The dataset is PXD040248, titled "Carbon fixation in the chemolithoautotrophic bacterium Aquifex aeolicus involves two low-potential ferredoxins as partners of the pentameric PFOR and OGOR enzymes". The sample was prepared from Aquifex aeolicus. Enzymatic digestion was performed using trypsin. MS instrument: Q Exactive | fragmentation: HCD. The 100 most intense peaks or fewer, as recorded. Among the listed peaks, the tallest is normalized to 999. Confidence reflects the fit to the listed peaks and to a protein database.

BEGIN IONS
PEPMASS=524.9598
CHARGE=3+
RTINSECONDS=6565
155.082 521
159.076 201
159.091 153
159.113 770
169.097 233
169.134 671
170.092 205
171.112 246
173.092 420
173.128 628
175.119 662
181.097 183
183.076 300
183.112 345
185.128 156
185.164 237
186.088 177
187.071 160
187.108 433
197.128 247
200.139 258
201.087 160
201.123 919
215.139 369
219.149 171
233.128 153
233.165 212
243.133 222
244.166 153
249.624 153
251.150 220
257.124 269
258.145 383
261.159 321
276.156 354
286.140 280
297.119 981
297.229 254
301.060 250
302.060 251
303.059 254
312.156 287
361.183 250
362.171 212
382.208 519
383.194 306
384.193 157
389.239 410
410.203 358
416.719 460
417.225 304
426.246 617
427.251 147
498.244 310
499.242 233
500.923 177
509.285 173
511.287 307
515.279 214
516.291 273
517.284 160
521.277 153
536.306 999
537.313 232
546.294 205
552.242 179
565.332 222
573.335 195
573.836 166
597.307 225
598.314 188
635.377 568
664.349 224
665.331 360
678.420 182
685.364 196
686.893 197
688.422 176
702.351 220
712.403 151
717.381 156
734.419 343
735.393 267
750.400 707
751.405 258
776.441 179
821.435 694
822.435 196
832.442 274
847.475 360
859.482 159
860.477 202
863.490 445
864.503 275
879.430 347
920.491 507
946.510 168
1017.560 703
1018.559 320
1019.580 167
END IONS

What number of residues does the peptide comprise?
The peptide has 14 residues.

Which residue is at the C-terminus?
Lysine, symbol K.

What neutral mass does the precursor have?
Mass (neutral) 1571.858 Da, computed as (m/z − 1.00728) × 3.

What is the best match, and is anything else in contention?
EANLKPVADVFLEK 99%

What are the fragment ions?
  173.092 a2
  183.076 b2-18
  201.087 b2
  258.145 y2-18
  276.156 y2
  286.140 int(VAD)
  297.119 b3-18
  362.171 int(DVF)
  383.194 int(PVAD)
  384.193 int(PVAD) M+1
  389.239 y3
  410.203 b4-18
  509.285 y9^2
  536.306 y4
  537.313 y4 M+1
  573.335 y10^2
  573.836 y10^2 M+1
  635.377 y5
  686.893 y12^2
  734.419 b7-18
  735.393 b7-17
  750.400 y6
  751.405 y6 M+1
  821.435 y7
  822.435 y7 M+1
  920.491 y8
  1017.560 y9
  1018.559 y9 M+1

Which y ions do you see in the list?
y2, y3, y4, y5, y6, y7, y8, y9, y10 and y12.

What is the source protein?
Trigger factor (tig, O67358), residues 114 to 127.

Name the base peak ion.
The peak at m/z 536.306 comes from y4, that is, the last 4 residues (FLEK), charge 1+.